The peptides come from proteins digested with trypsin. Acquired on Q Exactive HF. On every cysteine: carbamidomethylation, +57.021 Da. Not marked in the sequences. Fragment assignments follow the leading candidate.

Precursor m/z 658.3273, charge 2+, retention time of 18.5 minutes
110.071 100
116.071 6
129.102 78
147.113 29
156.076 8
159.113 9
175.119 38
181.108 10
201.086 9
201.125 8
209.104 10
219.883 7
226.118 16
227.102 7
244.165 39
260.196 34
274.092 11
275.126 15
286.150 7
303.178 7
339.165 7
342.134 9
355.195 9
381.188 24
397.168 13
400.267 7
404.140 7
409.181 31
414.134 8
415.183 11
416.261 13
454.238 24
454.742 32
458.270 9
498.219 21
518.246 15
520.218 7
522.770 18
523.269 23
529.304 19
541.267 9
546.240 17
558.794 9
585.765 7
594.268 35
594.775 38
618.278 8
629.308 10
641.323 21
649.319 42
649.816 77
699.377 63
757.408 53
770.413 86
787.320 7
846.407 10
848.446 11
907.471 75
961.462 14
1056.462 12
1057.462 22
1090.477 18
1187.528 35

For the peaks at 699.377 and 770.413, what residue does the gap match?
The separation is 71.036, consistent with alanine (A) at residue mass 71.037.

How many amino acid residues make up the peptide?
The peptide is 12 residues long.

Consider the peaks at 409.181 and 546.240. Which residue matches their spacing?
They sit 137.059 apart, and that matches histidine (H) (residue mass 137.059).

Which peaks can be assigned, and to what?
110.071	H immonium
770.413	y7
649.816	prec-17^2
907.471	y8
699.377	y6
649.319	prec-18^2
175.119	y1
409.181	b4
454.238	y8^2
381.188	a4
523.269	y9^2 M+1
522.770	y9^2
546.240	b5
226.118	internal AGP
518.246	a5
275.126	internal HH
416.261	y3
209.104	internal AH
181.108	internal AH-28
201.086	b2
286.150	y2-17
303.178	y2
227.102	internal PE

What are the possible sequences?
EAAHHAGPELQR
Estimated probability: 99%
Other candidates: nothing close

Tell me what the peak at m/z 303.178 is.
The ion y2 gives the peak at m/z 303.178; it corresponds to the last 2 residues (QR), charge 1+.

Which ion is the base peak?
The peak at m/z 110.071 is assigned to H immonium, which represents the immonium ion of histidine.

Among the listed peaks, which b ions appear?
b2, b4 and b5.